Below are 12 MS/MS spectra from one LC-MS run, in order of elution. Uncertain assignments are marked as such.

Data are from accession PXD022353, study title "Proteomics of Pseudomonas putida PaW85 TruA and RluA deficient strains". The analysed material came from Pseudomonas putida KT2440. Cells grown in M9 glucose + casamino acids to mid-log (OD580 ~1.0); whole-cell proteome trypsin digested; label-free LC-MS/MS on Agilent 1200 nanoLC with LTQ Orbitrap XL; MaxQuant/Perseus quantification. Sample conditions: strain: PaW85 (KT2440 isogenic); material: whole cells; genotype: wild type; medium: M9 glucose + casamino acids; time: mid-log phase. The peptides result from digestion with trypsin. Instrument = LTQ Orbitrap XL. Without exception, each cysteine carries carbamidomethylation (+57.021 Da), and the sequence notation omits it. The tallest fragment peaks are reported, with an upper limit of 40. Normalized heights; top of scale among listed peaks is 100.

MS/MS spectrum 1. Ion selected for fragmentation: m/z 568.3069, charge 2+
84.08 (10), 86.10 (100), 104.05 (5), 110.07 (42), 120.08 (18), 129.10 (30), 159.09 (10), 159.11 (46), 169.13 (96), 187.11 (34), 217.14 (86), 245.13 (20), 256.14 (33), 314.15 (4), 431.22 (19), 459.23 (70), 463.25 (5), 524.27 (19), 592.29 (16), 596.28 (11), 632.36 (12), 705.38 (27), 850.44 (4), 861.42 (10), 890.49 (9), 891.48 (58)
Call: LMSVIQ(+0.98)GATSK
Estimated confidence: 85%
Could also be: anything else 15%
Modified residues: deamidation on Q6
Bond coverage: 4 of 10
Observed mass: 1134.599 Da
Residues the ladder does not order: L1-M2, S3-V4, G7-K11
Ions assigned: 84.08: K-17 immonium | 86.10: L/I immonium | 104.05: M immonium | 129.10: y1-18 | 159.11: int(SV-28) | 187.11: int(SV) | 217.14: a2 | 245.13: b2 | 314.15: b3-18 | 463.25: y5 | 592.29: y6 | 705.38: y7 | 891.48: y9

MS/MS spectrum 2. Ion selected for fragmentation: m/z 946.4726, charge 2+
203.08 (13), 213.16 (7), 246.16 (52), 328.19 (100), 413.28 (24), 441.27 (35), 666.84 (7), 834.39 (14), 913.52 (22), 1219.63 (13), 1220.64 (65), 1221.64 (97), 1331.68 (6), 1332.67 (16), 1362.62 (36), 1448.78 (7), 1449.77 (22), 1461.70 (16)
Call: AMVKVDNWLSESGLDAR at M+1
Estimated confidence: 90%
Could also be: none found
Modified residues: none
Bond coverage: 5 of 16
Observed mass: 1890.931 Da (M+1 peak)
Residues the ladder does not order: A1-M2, V3-K4, D6-L9, S10-D15, A16-R17
Ions assigned: 203.08: b2 | 246.16: y2 | 834.39: y8 | 1362.62: y12 | 1461.70: y13

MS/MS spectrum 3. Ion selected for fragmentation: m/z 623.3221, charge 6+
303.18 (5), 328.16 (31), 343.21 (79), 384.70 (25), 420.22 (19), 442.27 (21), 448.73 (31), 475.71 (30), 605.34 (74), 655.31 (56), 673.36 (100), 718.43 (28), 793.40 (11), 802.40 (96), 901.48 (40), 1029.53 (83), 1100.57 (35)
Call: HIGHDFENPLAWSHNKVEGKLEYNSLLYVPAR at M+1
Estimated confidence: 55%
Could also be: anything else 45%
Observed mass: 3733.889 Da (M+1 peak)
Ions assigned: 303.18: y5^2+ | 343.21: y3 | 442.27: y4 | 475.71: b8^2+ | 605.34: y5 | 718.43: y6

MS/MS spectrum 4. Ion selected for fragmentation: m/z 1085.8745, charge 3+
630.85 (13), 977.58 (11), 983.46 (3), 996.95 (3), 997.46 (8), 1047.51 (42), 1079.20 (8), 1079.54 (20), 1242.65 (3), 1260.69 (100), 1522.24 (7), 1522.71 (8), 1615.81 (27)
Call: LPGSDNWETFNAGDKFNVPADSKFQLQVK at M+3
Estimated confidence: 55%
Could also be: anything else 45%
Observed mass: 3254.602 Da (M+3 peak)
Ions assigned: 630.85: y11^2+ | 977.58: y8 | 996.95: b18^2+ | 997.46: b18^2+ M+1 | 1079.20: parent-17^3+ | 1079.54: parent-17^3+ M+1 | 1260.69: y11

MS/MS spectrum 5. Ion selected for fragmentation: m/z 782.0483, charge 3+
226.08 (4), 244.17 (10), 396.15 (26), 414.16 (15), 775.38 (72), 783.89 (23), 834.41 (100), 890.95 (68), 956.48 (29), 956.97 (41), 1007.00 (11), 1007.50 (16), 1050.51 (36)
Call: QNSTMITSVMLGEFRDNAATR at M+2
Estimated confidence: 85%
Could also be: anything else 15%
Modified residues: none
Bond coverage: 6 of 20
Observed mass: 2343.123 Da (M+2 peak)
Residues the ladder does not order: Q1-N2, S8-R21
Ions assigned: 226.08: b2-17 | 414.16: b4-17 | 775.38: parent-18^3+ | 783.89: y14^2+ | 834.41: y15^2+ | 890.95: y16^2+ | 956.48: y17^2+ | 956.97: y17^2+ M+1 | 1007.00: y18^2+ | 1007.50: y18^2+ M+1 | 1050.51: y19^2+

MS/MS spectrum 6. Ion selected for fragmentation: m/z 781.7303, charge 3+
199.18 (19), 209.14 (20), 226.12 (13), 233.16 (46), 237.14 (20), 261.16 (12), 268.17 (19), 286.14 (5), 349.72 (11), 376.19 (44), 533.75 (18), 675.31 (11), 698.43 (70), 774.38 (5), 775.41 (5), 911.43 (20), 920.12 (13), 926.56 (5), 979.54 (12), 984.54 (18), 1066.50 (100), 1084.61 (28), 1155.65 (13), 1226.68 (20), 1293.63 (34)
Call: FLDVALQYVGAVPYDECVRK at M+1
Estimated confidence: 55%
Could also be: anything else 45%
Observed mass: 2342.169 Da (M+1 peak)
Ions assigned: 233.16: a2 | 261.16: b2 | 268.17: int(AVP) | 286.14: int(DVA) | 376.19: b3 | 533.75: y8^2+ | 1066.50: y8 | 1293.63: y11

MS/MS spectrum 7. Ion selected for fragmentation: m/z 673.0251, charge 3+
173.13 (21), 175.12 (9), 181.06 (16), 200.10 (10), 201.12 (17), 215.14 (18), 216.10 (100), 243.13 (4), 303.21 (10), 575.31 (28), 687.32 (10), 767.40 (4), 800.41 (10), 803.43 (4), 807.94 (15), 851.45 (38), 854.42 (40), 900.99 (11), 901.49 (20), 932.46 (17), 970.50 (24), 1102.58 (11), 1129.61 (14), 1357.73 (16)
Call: TRDWQLLGIEEVGETLR at M+2
Estimated confidence: 99%
Could also be: none found
Modified residues: none
Bond coverage: 8 of 16
Observed mass: 2016.053 Da (M+2 peak)
Residues the ladder does not order: T1-Q5, E11-V12, G13-L16
Ions assigned: 175.12: y1 | 575.31: y5 | 687.32: b5 | 800.41: b6 | 803.43: y7 | 932.46: y8 | 970.50: b8 | 1102.58: y10

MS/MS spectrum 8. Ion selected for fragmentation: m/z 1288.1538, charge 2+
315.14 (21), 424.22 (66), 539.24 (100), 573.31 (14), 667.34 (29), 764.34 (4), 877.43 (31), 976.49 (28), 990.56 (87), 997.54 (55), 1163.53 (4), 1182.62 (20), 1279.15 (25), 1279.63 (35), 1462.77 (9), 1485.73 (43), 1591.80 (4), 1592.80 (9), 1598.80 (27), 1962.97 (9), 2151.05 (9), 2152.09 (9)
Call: DGSLYEVLVLESSGQPVLDQAAQR at M+1
Estimated confidence: 90%
Could also be: none found
Modified residues: none
Bond coverage: 7 of 23
Observed mass: 2574.293 Da (M+1 peak)
Residues the ladder does not order: D1-V7, E11-S13, G14-Q15, P16-D19, Q20-R24
Ions assigned: 573.31: y5 | 764.34: b7 | 877.43: b8 | 976.49: b9 | 997.54: y9 | 1182.62: y11 | 1279.15: parent-17^2+ | 1485.73: y14 | 1598.80: y15

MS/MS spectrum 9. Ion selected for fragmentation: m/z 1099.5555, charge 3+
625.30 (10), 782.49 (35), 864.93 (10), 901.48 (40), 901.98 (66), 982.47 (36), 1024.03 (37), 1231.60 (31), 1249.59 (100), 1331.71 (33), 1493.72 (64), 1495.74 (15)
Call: RLTQIGLKEEYPGTTNPFPWMSEIMDLK at M+2
Estimated confidence: 60%
Could also be: anything else 40%
Observed mass: 3295.645 Da (M+2 peak)
Ions assigned: 625.30: y10^2+ | 782.49: b7 | 901.48: b16^2+ | 901.98: b16^2+ M+1 | 982.47: y17^2+ | 1249.59: y10 | 1493.72: y12

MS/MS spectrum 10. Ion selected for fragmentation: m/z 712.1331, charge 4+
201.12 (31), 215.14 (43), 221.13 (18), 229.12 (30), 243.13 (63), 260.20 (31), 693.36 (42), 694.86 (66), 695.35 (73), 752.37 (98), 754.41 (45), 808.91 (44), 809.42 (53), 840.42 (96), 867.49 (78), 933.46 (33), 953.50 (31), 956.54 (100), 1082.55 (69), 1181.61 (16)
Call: GKGITPEALLTFIDGLDM(+15.99)PAEAKAELK at M+1
Estimated confidence: 90%
Could also be: none found
Modified residues: oxidation on M18
Bond coverage: 7 of 26
Observed mass: 2844.503 Da (M+1 peak)
Residues the ladder does not order: G1-A8, L10-F12, G15-M18, P19-E25, L26-K27
Ions assigned: 201.12: int(ID-28) | 215.14: int(IT) | 229.12: int(ID) | 243.13: int(EL) | 260.20: y2 | 694.86: y13^2+ | 752.37: y14^2+ | 754.41: b8 | 808.91: y15^2+ | 867.49: b9 | 956.54: y9

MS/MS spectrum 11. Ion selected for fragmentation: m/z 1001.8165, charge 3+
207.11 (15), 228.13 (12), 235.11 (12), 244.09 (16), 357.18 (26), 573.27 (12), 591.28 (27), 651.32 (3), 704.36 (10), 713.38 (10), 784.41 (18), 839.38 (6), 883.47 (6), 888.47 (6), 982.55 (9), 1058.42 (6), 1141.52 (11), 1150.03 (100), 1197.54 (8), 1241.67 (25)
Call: SFINEIPDNQDDMEITSAVVAMAHNLK at M+1
Estimated confidence: 90%
Could also be: none found
Modified residues: none
Bond coverage: 8 of 26
Observed mass: 3002.428 Da (M+1 peak)
Residues the ladder does not order: S1-F2, I3-E5, P7-I15, T16-A18, M22-K27
Ions assigned: 207.11: a2 | 228.13: int(IN) | 235.11: b2 | 244.09: int(NE) | 357.18: int(INE) | 573.27: b5-18 | 591.28: b5 | 704.36: b6 | 713.38: y6 | 784.41: y7 | 883.47: y8 | 982.55: y9 | 1141.52: b10-17 | 1150.03: y21^2+ | 1241.67: y12

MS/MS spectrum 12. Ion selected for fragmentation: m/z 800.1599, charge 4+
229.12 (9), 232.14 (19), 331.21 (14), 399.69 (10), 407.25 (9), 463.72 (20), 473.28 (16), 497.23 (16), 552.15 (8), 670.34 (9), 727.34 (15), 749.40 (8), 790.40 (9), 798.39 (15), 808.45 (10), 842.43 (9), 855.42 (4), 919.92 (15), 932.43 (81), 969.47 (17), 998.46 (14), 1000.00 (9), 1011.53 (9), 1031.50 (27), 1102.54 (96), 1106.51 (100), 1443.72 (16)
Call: TIPQAEAMVAAGVDIDAVVEIAVDDEEIVGR at M+2
Estimated confidence: 60%
Could also be: anything else 40%
Observed mass: 3196.610 Da (M+2 peak)
Ions assigned: 229.12: int(DI) | 232.14: y2 | 331.21: y3 | 497.23: int(PQAEA) | 932.43: y8 | 1031.50: y9 | 1102.54: y10 | 1443.72: y13